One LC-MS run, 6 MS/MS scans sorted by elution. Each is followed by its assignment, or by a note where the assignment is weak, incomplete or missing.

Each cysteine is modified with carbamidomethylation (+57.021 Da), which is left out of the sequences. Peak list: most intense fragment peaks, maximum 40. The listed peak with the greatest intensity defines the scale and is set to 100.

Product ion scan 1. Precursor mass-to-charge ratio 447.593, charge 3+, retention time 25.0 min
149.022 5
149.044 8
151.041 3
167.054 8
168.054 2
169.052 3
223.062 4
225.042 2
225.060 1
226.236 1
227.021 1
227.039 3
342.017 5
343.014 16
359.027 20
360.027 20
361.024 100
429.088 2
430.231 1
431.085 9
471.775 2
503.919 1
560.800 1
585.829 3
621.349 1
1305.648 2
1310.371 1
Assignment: VAVETPVNLSRR (moderate)
Fragment assignments:
149.022 5 ?
149.044 8 ?
151.041 3 ?
167.054 8 ?
168.054 2 ?
169.052 3 ?
223.062 4 ?
225.042 2 ?
225.060 1 ?
226.236 1 ?
227.021 1 ?
227.039 3 ?
342.017 5 ?
343.014 16 ?
359.027 20 ?
360.027 20 ?
361.024 100 ?
429.088 2 ?
430.231 1 ?
431.085 9 ?
471.775 2 y(8)++
503.919 1 ?
560.800 1 ?
585.829 3 y(10)++
621.349 1 y(11)++
1305.648 2 ?
1310.371 1 ?

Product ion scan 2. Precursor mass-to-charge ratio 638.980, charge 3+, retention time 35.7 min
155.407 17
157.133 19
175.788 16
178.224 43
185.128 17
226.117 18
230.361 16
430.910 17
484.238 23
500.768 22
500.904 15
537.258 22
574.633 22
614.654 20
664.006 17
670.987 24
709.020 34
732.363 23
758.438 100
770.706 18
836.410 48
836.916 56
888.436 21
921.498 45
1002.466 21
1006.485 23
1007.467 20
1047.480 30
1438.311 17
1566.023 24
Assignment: LAESEQALANFTEQHAR (strong)
Fragment assignments:
155.407 17 ?
157.133 19 a(2)
175.788 16 ?
178.224 43 ?
185.128 17 b(2)
226.117 18 ?
230.361 16 ?
430.910 17 ?
484.238 23 ?
500.768 22 ?
500.904 15 ?
537.258 22 y(9)++
574.633 22 ?
614.654 20 ?
664.006 17 ?
670.987 24 ?
709.020 34 ?
732.363 23 ?
758.438 100 ?
770.706 18 ?
836.410 48 ?
836.916 56 ?
888.436 21 y(7)
921.498 45 ?
1002.466 21 y(8)
1006.485 23 ?
1007.467 20 ?
1047.480 30 ?
1438.311 17 ?
1566.023 24 ?

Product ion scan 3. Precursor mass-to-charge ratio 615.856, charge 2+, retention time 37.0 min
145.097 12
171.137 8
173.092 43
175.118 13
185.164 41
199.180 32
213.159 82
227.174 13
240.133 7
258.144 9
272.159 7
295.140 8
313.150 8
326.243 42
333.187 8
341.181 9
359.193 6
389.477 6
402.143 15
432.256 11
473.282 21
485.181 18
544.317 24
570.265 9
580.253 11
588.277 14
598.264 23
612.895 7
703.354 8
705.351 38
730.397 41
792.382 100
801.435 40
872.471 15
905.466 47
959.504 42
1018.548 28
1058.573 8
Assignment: IVITTQESAIR (weak)
Fragment assignments:
145.097 12 ?
171.137 8 ?
173.092 43 ?
175.118 13 y(1)
185.164 41 a(2)
199.180 32 ?
213.159 82 b(2)
227.174 13 ?
240.133 7 ?
258.144 9 ?
272.159 7 ?
295.140 8 ?
313.150 8 ?
326.243 42 b(3)
333.187 8 ?
341.181 9 ?
359.193 6 ?
389.477 6 ?
402.143 15 ?
432.256 11 ?
473.282 21 ?
485.181 18 ?
544.317 24 ?
570.265 9 ?
580.253 11 ?
588.277 14 ?
598.264 23 ?
612.895 7 ?
703.354 8 ?
705.351 38 ?
730.397 41 ?
792.382 100 ?
801.435 40 ?
872.471 15 b(8)
905.466 47 y(8)
959.504 42 ?
1018.548 28 y(9)
1058.573 8 ?
Probable co-eluting peptide: TAVSAAWAGAGIR (2+, m/z 615.83): b(2) 173.09, b(3) 272.16, b(4) 359.19, y(5) 473.28, y(6) 544.32, y(7) 730.40, y(8) 801.44, y(10) 959.50, y(11) 1058.57

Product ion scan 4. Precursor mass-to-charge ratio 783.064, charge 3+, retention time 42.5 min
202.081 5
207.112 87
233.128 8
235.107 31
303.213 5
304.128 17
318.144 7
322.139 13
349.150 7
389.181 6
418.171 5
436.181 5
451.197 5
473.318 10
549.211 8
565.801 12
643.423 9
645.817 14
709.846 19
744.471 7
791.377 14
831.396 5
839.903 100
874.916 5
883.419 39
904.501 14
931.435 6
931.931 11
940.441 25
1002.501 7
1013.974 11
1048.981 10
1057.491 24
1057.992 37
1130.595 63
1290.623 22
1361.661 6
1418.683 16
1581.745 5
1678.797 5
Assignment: unassigned

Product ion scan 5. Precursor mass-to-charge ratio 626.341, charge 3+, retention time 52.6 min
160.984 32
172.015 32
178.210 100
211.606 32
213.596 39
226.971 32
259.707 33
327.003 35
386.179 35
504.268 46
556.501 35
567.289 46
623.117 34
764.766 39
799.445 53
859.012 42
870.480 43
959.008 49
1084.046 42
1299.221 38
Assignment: RLVPGFEAPVMLAYSAR (weak)
Fragment assignments:
160.984 32 ?
172.015 32 ?
178.210 100 ?
211.606 32 ?
213.596 39 ?
226.971 32 ?
259.707 33 ?
327.003 35 ?
386.179 35 ?
504.268 46 y(9)++
556.501 35 ?
567.289 46 y(5)
623.117 34 ?
764.766 39 ?
799.445 53 b(7)
859.012 42 ?
870.480 43 b(8)
959.008 49 ?
1084.046 42 ?
1299.221 38 ?

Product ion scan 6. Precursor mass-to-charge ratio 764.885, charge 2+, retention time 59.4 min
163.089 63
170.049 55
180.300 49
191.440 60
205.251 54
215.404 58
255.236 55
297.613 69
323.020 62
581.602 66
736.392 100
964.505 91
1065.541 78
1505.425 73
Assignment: GFSTATDLADYLVR (weak)
Fragment assignments:
163.089 63 ?
170.049 55 ?
180.300 49 ?
191.440 60 ?
205.251 54 ?
215.404 58 ?
255.236 55 ?
297.613 69 ?
323.020 62 ?
581.602 66 ?
736.392 100 y(6)
964.505 91 y(8)
1065.541 78 y(9)
1505.425 73 ?

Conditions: Digestion was done with trypsin. Instrument = Orbitrap Fusion Lumos; fragmentation = HCD.